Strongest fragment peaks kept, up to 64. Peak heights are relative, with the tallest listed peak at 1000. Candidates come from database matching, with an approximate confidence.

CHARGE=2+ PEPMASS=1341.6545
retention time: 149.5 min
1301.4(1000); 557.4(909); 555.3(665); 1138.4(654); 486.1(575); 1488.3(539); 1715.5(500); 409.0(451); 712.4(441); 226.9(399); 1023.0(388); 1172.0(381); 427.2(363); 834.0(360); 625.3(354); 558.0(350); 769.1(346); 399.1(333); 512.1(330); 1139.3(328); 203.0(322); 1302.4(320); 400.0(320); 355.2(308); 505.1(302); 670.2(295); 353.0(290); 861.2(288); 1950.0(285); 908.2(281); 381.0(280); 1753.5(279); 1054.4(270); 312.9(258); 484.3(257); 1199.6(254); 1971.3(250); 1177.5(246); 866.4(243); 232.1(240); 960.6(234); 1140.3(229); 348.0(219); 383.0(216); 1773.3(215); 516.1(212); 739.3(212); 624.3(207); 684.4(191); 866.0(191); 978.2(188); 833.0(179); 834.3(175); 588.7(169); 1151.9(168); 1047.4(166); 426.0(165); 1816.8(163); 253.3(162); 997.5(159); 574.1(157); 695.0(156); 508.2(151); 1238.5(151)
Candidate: LLADSGLPVTEVADYTGFPEM[Oxidation]LDGR
Reliability: very likely
PTMs: oxidation on M21
Elemental formula: C118H184N28O41S
Theoretical neutral mass: 2681.2894 Da
Matched intensity: 31%
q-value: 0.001
Protein match: Bifunctional purine biosynthesis protein PurH (purH, Q0KEC0)
Position in protein: 38-62
Protein's organism: Cupriavidus necator
Neutral mass: 2681.294 Da
Order not fixed by the main ion series: A3-G6, P8-V9, E11-D14, T16-F18, P19-D23, G24-R25
Interpreted peaks: y2 at 232.1 | y7 at 833.0 | y10 at 1138.4 | y11 at 1301.4 | y15 at 1715.5 | y16 at 1816.8 | b2 at 226.9 | b6 at 557.4 | b7 at 670.2 | b9 at 866.4 | y19-H2O++ at 1054.4 | b12-H2O at 1177.5 | a8 at 739.3 | a13 at 1238.5 | y10 iso1 at 1139.3 | y11 iso1 at 1302.4

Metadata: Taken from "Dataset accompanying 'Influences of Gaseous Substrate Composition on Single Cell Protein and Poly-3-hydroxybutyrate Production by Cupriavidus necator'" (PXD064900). Species sampled: Cupriavidus necator H16. Cupriavidus necator was grown in bioreactors on different H2:CO2 gas ratios (1:1, 3:1, 8:1) to study single cell protein and PHB production. Cell pellets were sampled on days 0, 1 and 7 for label-free proteomics to compare protein expression across gas ratios and time. Conditions of this sample: strain: H16 (ATCC 17699); material: cell pellet; medium: defined minimal medium DSM 55 modified. Enzymatic digestion was performed using trypsin. Tandem mass spectra were obtained on Orbitrap Fusion Lumos. MS2 resolution: low (0.5 m/z tolerance).